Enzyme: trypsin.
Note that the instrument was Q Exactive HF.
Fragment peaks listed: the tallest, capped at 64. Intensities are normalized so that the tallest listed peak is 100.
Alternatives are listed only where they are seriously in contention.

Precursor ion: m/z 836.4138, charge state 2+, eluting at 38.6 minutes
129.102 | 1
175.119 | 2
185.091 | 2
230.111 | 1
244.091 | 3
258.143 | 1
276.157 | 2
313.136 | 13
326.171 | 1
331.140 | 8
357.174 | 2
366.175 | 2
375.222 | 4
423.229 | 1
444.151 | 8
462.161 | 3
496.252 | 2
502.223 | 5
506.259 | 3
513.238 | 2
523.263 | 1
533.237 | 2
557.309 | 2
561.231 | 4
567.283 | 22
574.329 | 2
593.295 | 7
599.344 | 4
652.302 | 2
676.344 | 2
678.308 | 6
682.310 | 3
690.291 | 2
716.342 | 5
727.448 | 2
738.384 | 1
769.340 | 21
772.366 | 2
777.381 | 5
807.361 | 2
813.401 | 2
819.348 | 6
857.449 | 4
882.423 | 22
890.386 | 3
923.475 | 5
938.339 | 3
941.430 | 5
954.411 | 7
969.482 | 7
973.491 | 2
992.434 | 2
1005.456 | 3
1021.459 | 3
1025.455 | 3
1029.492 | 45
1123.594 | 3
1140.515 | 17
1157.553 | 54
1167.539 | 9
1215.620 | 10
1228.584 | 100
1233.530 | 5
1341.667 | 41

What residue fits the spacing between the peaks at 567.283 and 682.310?
The observed gap, 115.027, agrees with the residue mass of aspartate (D), 115.027.

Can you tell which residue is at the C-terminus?
Arginine, R.

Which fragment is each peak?
- y1, 175.12
- b2-H2O, 185.09
- internal TQ, 230.11
- internal DAG, 244.09
- y4, 496.25
- y5, 567.28
- y6, 682.31
- y7, 769.34
- y14-NH3^2, 777.38
- y8, 882.42
- b9-NH3, 973.49
- y9, 1029.49
- y10-NH3, 1140.52
- y10, 1157.55
- y11, 1228.58
- y12, 1341.67

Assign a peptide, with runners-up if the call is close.
TTQIAQFISDAGYTR
Reliability: very strong

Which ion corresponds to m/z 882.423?
m/z 882.423 = y8; the last 8 residues (ISDAGYTR), charge 1+.

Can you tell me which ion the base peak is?
Identity of m/z 1228.584: y11 - the last 11 residues (AQFISDAGYTR), charge 1+.